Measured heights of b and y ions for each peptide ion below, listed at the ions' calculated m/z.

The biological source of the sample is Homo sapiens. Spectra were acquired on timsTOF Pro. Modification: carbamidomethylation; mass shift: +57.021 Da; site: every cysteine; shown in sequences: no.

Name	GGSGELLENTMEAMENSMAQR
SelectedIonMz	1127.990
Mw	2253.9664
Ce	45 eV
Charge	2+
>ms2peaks
> 501.230 31 [b6]
> 592.287 51 [y5]
> 614.314 58 [b7]
> 706.330 62 [y6]
> 743.357 100 [b8]
> 835.373 15 [y7]
> 857.400 38 [b9]
> 966.413 15 [y8]
> 1037.450 26 [y9]
> 1089.488 52 [b11]
> 1218.531 37 [b12]
> 1398.581 32 [y12]
> 1512.624 22 [y13]
//

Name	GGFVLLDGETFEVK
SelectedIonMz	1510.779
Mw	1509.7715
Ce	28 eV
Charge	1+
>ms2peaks
> 361.187 58 [b4]
> 752.383 69 [y6]
> 924.431 100 [y8]
> 1037.515 38 [y9]
> 1265.605 52 [b12]
//

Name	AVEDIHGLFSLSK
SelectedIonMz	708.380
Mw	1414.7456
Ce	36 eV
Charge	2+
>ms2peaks
> 234.145 43 [y2]
> 347.229 40 [y3]
> 415.182 39 [b4]
> 434.261 16 [y4]
> 528.266 37 [b5]
> 581.329 56 [y5]
> 665.325 52 [b6]
> 694.413 50 [y6]
> 722.347 34 [b7]
> 751.435 41 [y7]
> 835.431 60 [b8]
> 888.494 100 [y8]
> 982.499 25 [b9]
> 1001.578 13 [y9]
> 1069.531 17 [b10]
> 1116.605 25 [y10]
> 1245.647 26 [y11]
//